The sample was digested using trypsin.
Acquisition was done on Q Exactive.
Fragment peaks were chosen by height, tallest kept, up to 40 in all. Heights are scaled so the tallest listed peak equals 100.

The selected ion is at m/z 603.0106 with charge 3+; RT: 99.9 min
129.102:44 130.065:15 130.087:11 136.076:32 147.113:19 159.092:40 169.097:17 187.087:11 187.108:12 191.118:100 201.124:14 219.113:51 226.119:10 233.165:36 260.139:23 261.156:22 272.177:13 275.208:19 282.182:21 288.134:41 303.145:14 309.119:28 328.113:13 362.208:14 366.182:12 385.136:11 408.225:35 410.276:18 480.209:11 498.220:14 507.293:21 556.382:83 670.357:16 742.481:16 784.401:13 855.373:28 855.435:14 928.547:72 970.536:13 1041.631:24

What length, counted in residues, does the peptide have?
16 residues in total.

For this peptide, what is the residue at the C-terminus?
That is lysine (K).

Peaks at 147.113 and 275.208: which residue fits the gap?
The difference is 128.095, which corresponds to lysine (K), residue mass 128.095.

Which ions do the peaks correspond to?
129.102 y1-H2O, 130.087 y1-NH3, 147.113 y1, 159.092 W immonium, 169.097 internal PA, 187.108 internal SV, 191.118 a2, 219.113 b2, 260.139 internal TW-CO, 275.208 y2, 282.182 internal PAL, 288.134 internal TW, 362.208 internal FIT, 366.182 b3, 410.276 internal PALK, 556.382 y5, 742.481 y7, 928.547 y9, 1041.631 y10

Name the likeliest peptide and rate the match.
FAFITWIGESVPALKK
Estimated probability: 99%

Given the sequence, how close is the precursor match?
Theoretical m/z 603.0099; mass error +1.1 ppm.

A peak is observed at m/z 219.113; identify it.
That peak, m/z 219.113, is b2: the first 2 residues (FA), charge 1+.

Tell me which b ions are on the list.
b2 and b3.

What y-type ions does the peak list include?
y1, y2, y5, y7, y9 and y10.